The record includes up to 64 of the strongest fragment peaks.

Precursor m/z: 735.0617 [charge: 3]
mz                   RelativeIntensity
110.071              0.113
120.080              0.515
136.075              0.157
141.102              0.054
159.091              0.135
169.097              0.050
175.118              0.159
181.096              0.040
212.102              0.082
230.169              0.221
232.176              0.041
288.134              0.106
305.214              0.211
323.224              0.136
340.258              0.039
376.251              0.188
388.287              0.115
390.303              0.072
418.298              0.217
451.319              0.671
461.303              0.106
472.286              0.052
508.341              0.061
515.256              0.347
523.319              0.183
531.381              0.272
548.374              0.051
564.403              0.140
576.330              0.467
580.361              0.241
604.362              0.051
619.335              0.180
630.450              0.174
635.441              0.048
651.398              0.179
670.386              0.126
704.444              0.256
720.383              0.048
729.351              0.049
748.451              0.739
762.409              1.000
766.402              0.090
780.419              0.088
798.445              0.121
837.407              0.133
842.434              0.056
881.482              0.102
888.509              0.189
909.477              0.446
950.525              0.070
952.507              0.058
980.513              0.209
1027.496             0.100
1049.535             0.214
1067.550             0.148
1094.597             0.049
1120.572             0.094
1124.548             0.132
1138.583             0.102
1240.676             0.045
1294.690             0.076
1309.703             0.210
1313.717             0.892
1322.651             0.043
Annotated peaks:
451.319 → y1 +K[TMTpro]
580.361 → y2 +E
651.398 → y3 +A
748.451 → y4 +P
952.507 → y6 +GM[Oxidation]
1294.690 → y10
461.303 → b2 +[TMTpro]-GV
576.330 → b3 +D
762.409 → b4 +W
909.477 → b5 +F
980.513 → b6 +A
1067.550 → b7 +S
1138.583 → b8 +A
888.509 → y6-CH4SO
1049.535 → b7-H2O
1120.572 → b8-H2O
881.482 → a5
141.102 → internal PA-CO
169.097 → internal PA
120.080 → imm. F
159.091 → imm. W
305.214 → tag ion
ID: [TMTpro]-GVDWFASAIGM[Oxidation]PAEK[TMTpro]
Confidence: 99%
Could also be: none found
Modifications: a TMTpro tag on the N-terminus, oxidation on M11 and a TMTpro tag on K15 | Calculated mass: 2202.1640 Da | Backbone bonds with an ion: 12 of 14 | Protein match: Major facilitator superfamily domain-containing protein 10 (Mfsd10, Q9D2V8) | Residues: 68-82 | Protein's organism: Mus musculus | Neutral mass: 2202.163 Da | Order not shown by the fragments: G1-V2, G10-M11

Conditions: Sample from Mus musculus. The sample: material: chondrocytes; extract: total protein (unenriched); fraction: 01. Digestion of the proteins employed trypsin. Which instrument? Orbitrap Fusion Lumos.